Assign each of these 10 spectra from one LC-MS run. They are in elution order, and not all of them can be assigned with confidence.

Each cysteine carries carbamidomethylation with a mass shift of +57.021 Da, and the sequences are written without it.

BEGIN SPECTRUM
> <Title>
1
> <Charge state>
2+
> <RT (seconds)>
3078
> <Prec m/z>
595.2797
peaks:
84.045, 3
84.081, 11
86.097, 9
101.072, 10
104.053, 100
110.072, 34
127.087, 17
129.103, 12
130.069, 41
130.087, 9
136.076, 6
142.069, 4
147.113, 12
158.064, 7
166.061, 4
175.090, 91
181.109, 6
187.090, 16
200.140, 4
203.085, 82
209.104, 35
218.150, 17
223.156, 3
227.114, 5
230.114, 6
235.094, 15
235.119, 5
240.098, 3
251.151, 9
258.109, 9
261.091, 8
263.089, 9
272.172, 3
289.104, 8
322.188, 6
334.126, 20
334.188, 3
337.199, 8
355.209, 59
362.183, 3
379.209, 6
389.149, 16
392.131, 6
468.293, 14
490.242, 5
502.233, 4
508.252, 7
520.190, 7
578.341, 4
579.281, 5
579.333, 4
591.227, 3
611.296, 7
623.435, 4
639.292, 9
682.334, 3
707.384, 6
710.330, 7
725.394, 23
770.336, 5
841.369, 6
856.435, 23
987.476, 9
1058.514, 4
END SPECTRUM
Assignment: MAMMEQIHAK
Match probability: 99%
Other contenders: nothing close
Monoisotopic mass: 1188.5454 Da | Mass error: -0.4 ppm
Identified fragments: 84.045 imm E-H2O; 84.081 imm K-NH3; 86.097 imm L/I; 101.072 imm Q; 104.053 imm M; 110.072 imm H; 129.103 y(1)-H2O; 130.087 y(1)-NH3; 147.113 y(1); 175.090 a(2); 181.109 internal HA-CO; 200.140 y(2)-H2O; 203.085 b(2); 209.104 internal HA; 218.150 y(2); 223.156 internal IH-CO; 230.114 internal EQ-CO; 235.094 internal MM-CO; 240.098 internal EQ-H2O; 251.151 internal IH; 258.109 internal EQ; 261.091 internal ME; 263.089 internal MM; 322.188 internal IHA; 334.126 b(3); 337.199 y(3)-H2O; 355.209 y(3); 379.209 internal QIH; 389.149 internal MEQ; 392.131 internal MME; 468.293 y(4); 502.233 internal MEQI; 508.252 internal EQIH; 520.190 internal MMEQ; 707.384 y(6)-H2O; 725.394 y(6); 856.435 y(7); 987.476 y(8); 1058.514 y(9)

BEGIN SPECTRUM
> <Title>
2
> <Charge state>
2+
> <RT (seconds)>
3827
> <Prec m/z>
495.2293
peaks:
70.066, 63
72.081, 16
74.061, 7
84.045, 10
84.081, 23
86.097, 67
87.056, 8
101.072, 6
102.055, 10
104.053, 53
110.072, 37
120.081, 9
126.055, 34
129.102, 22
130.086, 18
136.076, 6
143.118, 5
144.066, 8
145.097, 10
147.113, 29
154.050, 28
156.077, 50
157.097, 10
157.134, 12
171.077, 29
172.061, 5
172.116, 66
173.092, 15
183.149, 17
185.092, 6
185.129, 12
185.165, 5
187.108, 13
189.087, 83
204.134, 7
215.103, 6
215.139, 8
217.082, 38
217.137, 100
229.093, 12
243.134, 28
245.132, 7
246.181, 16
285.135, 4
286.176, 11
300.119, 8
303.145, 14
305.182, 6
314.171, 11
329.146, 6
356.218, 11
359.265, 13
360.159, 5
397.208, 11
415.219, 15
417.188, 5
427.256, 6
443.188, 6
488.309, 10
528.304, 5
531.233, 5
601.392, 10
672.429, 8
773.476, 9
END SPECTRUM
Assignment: MIDVNNFH
Match probability: 80%
Other contenders: something else [20%]
Identified fragments: 72.081 imm V; 86.097 imm L/I; 87.056 imm N; 104.053 imm M; 110.072 imm H; 120.081 imm F; 156.077 y(1); 217.137 a(2); 245.132 b(2); 285.135 y(2)-H2O; 303.145 y(2); 329.146 internal DVN; 360.159 b(3); 417.188 y(3); 443.188 internal DVNN; 531.233 y(4)

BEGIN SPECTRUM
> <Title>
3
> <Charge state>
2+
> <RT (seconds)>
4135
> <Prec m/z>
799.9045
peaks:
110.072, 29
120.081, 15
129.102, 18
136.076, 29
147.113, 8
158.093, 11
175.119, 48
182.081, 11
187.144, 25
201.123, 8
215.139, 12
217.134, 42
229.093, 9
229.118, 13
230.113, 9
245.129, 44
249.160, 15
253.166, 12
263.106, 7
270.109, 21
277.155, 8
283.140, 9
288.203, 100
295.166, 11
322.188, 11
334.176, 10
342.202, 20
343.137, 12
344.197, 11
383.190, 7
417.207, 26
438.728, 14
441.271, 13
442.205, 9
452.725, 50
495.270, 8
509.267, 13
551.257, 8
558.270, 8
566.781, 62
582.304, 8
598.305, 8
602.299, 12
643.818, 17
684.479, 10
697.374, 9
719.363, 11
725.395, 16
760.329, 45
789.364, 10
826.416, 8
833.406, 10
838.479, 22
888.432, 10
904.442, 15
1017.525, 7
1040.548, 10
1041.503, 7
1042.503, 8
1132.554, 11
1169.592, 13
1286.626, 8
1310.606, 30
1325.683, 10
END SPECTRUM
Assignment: IRDEMDIPAPGDIR isolated at M+1
Match probability: 85%
Other contenders: something else [15%]
Monoisotopic mass: 1596.7930 Da
Identified fragments: 158.093 y(1)-NH3; 175.119 y(1); 253.166 b(2)-NH3; 270.109 internal PGD; 288.203 y(2); 383.190 internal PGDI; 725.395 y(7); 760.329 b(6); 838.479 y(8); 1041.503 b(9); 1042.503 b(9) isotope; 1310.606 b(12)

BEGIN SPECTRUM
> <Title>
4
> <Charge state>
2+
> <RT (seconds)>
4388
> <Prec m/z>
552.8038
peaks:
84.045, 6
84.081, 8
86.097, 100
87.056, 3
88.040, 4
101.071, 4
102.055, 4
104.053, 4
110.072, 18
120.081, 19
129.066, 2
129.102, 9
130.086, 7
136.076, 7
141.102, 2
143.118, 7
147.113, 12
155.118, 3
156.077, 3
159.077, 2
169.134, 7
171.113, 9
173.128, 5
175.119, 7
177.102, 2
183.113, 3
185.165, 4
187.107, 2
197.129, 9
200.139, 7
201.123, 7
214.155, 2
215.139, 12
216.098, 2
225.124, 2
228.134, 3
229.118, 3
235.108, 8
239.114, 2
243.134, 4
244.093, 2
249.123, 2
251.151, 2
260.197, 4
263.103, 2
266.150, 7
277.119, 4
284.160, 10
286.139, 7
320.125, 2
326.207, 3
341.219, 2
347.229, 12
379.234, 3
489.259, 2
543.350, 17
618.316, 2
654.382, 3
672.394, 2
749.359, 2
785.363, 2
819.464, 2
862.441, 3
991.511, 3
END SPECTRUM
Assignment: LGDFEPVSIK
Match probability: 90%
Other contenders: nothing close
Monoisotopic mass: 1103.5863 Da | Mass error: +6.1 ppm
Identified fragments: 84.045 imm E-H2O; 84.081 imm K-NH3; 86.097 imm L/I; 88.040 imm D; 102.055 imm E; 120.081 imm F; 129.102 y(1)-H2O; 130.086 y(1)-NH3; 143.118 a(2); 147.113 y(1); 169.134 internal PV-CO; 171.113 b(2); 173.128 internal SI-CO; 183.113 internal SI-H2O; 187.107 internal VS; 197.129 internal PV; 201.123 internal SI; 235.108 internal DF-CO; 249.123 internal FE-CO; 260.197 y(2); 263.103 internal DF; 266.150 internal PVS-H2O; 277.119 internal FE; 284.160 internal PVS; 286.139 b(3); 320.125 internal GDF; 347.229 y(3); 543.350 y(5); 654.382 y(6)-H2O; 672.394 y(6); 819.464 y(7); 991.511 y(9)

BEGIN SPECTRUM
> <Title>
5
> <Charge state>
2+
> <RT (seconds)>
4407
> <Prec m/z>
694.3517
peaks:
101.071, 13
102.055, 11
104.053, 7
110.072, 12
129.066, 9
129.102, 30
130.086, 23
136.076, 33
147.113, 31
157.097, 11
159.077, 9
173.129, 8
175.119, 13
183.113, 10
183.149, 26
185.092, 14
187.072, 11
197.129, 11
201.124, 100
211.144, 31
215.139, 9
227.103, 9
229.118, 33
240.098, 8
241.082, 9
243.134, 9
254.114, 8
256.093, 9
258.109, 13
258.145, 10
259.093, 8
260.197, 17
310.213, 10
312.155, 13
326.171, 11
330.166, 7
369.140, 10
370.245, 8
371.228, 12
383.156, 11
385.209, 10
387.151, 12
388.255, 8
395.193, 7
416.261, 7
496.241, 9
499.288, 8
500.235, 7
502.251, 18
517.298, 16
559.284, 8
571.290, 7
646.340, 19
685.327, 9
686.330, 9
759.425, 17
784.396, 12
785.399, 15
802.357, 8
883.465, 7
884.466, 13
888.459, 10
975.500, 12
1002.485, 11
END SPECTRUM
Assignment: DLTT(-h2o)SEIEEQIK
Match probability: 85%
Other contenders: DLT(-h2o)TSEIEEQIK [5%]
Monoisotopic mass: 1386.6878 Da | Mass error: +0.7 ppm
Identified fragments for the leading candidate: 101.071 imm Q; 102.055 imm E; 129.102 y(1)-H2O; 130.086 y(1)-NH3; 147.113 y(1); 201.124 a(2); 229.118 b(2); 260.197 y(2); 312.155 b(3)-H2O; 330.166 b(3); 369.140 internal EEQ-H2O; 370.245 y(3)-H2O; 371.228 y(3)-NH3; 385.209 internal LTT(-h2o)S; 387.151 internal EEQ; 388.255 y(3); 395.193 b(4)-H2O; 499.288 y(4)-H2O; 500.235 b(5); 517.298 y(4); 571.290 y(10)-H2O²⁺; 646.340 y(5); 759.425 y(6); 888.459 y(7); 975.500 y(8)

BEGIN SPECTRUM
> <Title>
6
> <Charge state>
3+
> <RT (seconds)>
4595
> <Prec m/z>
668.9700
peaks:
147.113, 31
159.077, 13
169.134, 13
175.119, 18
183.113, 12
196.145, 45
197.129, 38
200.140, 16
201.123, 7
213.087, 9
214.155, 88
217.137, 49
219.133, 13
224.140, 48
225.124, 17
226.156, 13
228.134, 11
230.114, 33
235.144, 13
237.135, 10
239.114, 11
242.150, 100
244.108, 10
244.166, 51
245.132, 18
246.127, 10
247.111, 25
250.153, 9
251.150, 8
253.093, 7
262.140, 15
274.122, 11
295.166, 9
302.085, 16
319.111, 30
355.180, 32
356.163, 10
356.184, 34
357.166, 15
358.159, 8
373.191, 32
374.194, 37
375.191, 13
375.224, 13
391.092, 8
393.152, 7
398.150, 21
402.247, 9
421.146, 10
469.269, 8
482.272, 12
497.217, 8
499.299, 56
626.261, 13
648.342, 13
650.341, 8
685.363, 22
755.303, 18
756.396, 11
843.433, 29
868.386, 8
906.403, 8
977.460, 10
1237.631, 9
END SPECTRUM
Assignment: MEHVEELCDDVCILDK
Match probability: 90%
Other contenders: nothing close
Monoisotopic mass: 2003.8639 Da | Mass error: +12.1 ppm
Identified fragments: 147.113 y(1); 262.140 y(2); 375.224 y(3); 398.150 b(3); 497.217 b(4); 626.261 b(5); 648.342 y(5); 755.303 b(6); 868.386 b(7); 977.460 y(8)

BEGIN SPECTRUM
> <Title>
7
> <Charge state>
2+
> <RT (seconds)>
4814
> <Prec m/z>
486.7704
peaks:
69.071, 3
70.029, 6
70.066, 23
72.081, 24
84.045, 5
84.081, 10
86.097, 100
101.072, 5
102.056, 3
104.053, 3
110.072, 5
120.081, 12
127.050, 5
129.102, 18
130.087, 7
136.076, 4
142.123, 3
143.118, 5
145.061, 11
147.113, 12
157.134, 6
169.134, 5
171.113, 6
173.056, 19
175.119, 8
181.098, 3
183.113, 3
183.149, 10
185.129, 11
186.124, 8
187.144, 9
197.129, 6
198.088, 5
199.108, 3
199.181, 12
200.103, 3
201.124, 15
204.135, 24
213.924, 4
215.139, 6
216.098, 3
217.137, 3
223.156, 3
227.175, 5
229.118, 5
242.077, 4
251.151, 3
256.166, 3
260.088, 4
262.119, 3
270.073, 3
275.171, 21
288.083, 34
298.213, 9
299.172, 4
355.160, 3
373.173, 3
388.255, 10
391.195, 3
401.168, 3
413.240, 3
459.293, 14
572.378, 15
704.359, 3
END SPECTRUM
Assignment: N(deam)GDILALAGK
Match probability: 95%
Other contenders: N(deam)GDILAIAGK [5%]
Monoisotopic mass: 971.5288 Da | Mass error: -2.6 ppm
Identified fragments for the leading candidate: 84.081 imm K-NH3; 86.097 imm L/I; 129.102 y(1)-H2O; 130.087 y(1)-NH3; 145.061 a(2); 147.113 y(1); 157.134 internal LA-CO; 173.056 b(2); 185.129 internal LA; 186.124 y(2)-H2O; 199.181 internal IL-CO; 201.124 internal DI-CO; 204.135 y(2); 227.175 internal IL; 229.118 internal DI; 256.166 internal ALA; 260.088 a(3); 270.073 b(3)-H2O; 275.171 y(3); 288.083 b(3); 298.213 internal ILA; 373.173 a(4); 388.255 y(4); 401.168 b(4); 413.240 internal DILA; 459.293 y(5); 572.378 y(6)

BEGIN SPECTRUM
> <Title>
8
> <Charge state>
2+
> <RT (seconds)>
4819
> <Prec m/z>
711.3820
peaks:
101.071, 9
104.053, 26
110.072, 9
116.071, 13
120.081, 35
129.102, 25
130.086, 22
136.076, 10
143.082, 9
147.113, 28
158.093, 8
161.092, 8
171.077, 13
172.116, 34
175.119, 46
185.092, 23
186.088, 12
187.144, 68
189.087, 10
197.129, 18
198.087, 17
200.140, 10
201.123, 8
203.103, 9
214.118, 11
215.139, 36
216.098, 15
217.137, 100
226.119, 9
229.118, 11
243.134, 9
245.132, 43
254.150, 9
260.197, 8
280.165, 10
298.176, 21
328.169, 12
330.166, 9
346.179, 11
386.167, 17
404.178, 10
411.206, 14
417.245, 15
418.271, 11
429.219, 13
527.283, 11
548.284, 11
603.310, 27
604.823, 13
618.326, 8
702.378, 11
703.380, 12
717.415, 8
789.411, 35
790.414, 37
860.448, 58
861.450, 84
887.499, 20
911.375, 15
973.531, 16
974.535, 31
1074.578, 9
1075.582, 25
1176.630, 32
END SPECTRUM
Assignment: MLTTIASVGELER isolated at M+2
Match probability: 99%
Other contenders: nothing close
Monoisotopic mass: 1418.7439 Da
Identified fragments: 104.053 imm M; 158.093 y(1)-NH3; 175.119 y(1); 217.137 a(2); 245.132 b(2); 328.169 b(3)-H2O; 346.179 b(3); 417.245 y(3); 429.219 b(4)-H2O; 603.310 y(5); 702.378 y(6); 703.380 y(6) isotope; 789.411 y(7); 790.414 y(7) isotope; 860.448 y(8); 861.450 y(8) isotope; 973.531 y(9); 974.535 y(9) isotope; 1074.578 y(10); 1075.582 y(10) isotope

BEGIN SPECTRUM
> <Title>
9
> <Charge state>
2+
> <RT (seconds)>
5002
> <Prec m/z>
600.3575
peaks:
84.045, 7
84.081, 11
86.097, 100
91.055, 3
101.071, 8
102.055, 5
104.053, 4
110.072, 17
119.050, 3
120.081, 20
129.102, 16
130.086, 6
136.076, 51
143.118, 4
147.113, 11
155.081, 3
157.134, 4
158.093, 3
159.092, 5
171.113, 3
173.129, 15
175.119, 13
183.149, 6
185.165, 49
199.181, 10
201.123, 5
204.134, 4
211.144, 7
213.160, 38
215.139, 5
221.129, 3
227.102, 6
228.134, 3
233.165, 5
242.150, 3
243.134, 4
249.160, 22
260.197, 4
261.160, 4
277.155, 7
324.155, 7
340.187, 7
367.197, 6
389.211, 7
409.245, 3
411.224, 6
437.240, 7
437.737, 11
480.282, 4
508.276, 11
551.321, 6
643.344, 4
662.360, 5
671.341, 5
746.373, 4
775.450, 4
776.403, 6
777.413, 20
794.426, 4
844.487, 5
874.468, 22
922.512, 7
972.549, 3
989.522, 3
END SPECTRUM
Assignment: unidentified

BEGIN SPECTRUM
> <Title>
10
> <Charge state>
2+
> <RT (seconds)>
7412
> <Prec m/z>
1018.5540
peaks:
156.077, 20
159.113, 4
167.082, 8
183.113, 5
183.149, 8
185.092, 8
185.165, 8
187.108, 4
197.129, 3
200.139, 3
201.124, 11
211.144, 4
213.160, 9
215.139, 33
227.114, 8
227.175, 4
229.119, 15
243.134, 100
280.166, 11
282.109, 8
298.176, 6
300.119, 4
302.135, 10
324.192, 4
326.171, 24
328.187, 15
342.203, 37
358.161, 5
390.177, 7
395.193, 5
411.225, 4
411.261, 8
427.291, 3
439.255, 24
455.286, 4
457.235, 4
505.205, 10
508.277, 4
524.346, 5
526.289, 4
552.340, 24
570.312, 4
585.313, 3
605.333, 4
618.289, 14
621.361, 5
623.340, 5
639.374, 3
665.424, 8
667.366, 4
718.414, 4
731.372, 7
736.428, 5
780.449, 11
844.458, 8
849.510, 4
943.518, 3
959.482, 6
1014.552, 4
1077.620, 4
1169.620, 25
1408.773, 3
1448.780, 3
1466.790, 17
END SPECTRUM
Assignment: LEVLDPSLPIDLIIDYAH
Match probability: 98%
Other contenders: nothing close
Monoisotopic mass: 2035.0878 Da | Mass error: +2.8 ppm
Identified fragments: 156.077 y(1); 167.082 internal PS-H2O; 183.113 internal SL-H2O; 183.149 internal LP-CO; 185.092 internal PS; 185.165 internal VL-CO; 201.124 internal SL; 211.144 internal LP; 213.160 internal VL; 215.139 a(2); 227.114 y(2); 227.175 internal LI; 229.119 internal EV; 243.134 b(2); 280.166 internal PSL-H2O; 282.109 internal DPS-H2O; 298.176 internal PSL; 300.119 internal DPS; 324.192 b(3)-H2O; 326.171 internal LDP; 328.187 internal VLD; 342.203 b(3); 390.177 y(3); 411.261 internal SLPI; 427.291 a(4); 439.255 internal LPID; 455.286 b(4); 505.205 y(4); 552.340 internal PIDLI; 570.312 b(5); 585.313 y(10)²⁺; 618.289 y(5); 623.340 internal PSLPID; 639.374 a(6); 665.424 internal PIDLII; 667.366 b(6); 731.372 y(6); 844.458 y(7); 959.482 y(8); 1077.620 b(10); 1169.620 y(10); 1448.780 y(13)-H2O; 1466.790 y(13)

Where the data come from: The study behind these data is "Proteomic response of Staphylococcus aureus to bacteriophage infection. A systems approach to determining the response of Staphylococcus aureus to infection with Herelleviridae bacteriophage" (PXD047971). This sample is of Staphylococcus aureus origin. The sample: strain: SA191REV (sequence type 239); material: cells; medium: LB. Proteolysis was carried out with trypsin. Data acquired on Q Exactive HF.